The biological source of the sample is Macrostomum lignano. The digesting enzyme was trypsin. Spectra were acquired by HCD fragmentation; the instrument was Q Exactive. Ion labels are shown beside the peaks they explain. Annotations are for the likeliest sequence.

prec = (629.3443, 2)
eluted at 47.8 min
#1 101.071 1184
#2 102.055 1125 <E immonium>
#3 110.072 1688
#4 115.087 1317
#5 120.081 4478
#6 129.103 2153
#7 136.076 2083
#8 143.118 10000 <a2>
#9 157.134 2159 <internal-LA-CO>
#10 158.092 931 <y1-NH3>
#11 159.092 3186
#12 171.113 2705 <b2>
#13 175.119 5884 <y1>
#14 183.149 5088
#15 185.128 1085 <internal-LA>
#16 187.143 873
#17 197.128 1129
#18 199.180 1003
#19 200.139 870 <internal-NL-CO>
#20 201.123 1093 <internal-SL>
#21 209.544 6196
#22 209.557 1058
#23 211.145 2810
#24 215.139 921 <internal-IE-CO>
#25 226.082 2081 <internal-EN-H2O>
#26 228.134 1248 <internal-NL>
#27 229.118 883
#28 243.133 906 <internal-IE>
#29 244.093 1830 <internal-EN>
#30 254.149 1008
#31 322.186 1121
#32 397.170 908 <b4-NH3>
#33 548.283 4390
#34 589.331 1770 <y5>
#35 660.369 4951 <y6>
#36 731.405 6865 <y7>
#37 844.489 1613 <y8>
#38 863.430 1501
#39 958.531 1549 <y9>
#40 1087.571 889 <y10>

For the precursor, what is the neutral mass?
From (m/z − 1.00728) × 2 we get 1256.674 Da.

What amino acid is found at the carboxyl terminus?
R (arginine).

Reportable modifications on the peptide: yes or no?
No, there is none to report.

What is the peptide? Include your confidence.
{"GIENLAASLVDR": "99%"}

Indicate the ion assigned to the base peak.
Peak at m/z 143.118, assigned a2: the first 2 residues (GI), charge 1+, minus CO.

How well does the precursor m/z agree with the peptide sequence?
The calculated m/z is 629.3435, so the error is +1.3 ppm.

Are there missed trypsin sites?
No missed sites.

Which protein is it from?
RNA helicase (BOX15_Mlig008009g1, A0A267ERU7), residues 1145 to 1156; the same sequence is also encoded elsewhere (other genes: 4).